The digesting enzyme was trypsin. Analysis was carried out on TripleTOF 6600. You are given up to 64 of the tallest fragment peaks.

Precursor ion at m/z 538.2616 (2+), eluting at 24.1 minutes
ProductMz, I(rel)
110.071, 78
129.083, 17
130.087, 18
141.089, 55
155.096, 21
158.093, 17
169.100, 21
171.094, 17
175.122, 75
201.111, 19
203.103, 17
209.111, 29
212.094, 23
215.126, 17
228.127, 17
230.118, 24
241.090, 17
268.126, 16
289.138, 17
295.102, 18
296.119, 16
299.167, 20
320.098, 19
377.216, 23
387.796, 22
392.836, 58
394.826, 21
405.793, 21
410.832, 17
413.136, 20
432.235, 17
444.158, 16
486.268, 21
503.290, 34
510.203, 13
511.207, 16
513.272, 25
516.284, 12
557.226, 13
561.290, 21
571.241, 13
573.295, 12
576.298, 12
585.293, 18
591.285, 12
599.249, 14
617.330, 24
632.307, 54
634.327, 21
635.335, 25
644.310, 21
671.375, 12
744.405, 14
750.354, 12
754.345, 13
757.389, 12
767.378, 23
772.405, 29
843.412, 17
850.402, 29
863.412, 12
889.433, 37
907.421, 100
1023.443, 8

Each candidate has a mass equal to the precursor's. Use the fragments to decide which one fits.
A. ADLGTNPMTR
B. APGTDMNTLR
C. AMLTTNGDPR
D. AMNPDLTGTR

Choose B, APGTDMNTLR.

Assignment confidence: almost certain, 99%
Fragment matches:
| m/z | ion |
|---|---|
| 158.093 | y1-17 |
| 169.100 | b2 |
| 175.122 | y1 |
| 486.268 | y4-17 |
| 503.290 | y4 |
| 634.327 | y5 |
| 850.402 | y7 |
| 907.421 | y8 |